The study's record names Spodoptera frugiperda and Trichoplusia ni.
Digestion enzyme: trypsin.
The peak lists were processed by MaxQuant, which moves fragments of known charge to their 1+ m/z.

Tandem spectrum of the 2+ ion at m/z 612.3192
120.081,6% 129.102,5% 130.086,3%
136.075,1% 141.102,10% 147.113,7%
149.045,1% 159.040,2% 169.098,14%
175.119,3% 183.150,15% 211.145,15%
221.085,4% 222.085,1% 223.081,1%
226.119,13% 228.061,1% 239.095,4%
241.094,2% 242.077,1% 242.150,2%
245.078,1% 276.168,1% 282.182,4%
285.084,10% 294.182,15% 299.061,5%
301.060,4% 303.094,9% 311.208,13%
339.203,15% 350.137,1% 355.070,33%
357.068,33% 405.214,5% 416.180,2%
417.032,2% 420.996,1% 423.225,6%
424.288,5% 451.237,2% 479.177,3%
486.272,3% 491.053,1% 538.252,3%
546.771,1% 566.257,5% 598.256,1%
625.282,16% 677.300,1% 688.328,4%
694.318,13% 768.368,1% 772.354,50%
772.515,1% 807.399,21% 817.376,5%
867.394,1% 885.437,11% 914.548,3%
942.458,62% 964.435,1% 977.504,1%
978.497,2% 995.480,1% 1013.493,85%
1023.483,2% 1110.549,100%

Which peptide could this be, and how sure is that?
LPAGIFSDEFK (confidence 0.99)

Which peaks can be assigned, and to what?
y1 147.11, y2 294.18, y3 423.23, y4 538.25, y5 625.28, y6 772.35, y7 885.44, y8 942.46, y9 1013.49, y10 1110.55, b2 211.15, b3 282.18, b4 339.20, y1-H2O 129.10, y1-NH3 130.09, y3-H2O 405.21, y9-H2O 995.48, y10-H2O 2+ 546.77, a2 183.15, a4 311.21, int. PA-CO 141.10, int. PA 169.10, int. PAG 226.12, int. AGI 242.15, int. DE 245.08, int. FSD 350.14, int. FSDE 479.18, int. PAGIF 486.27, immonium F 120.08

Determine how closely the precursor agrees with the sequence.
Error in ppm: +0.4 (calculated m/z 612.3190).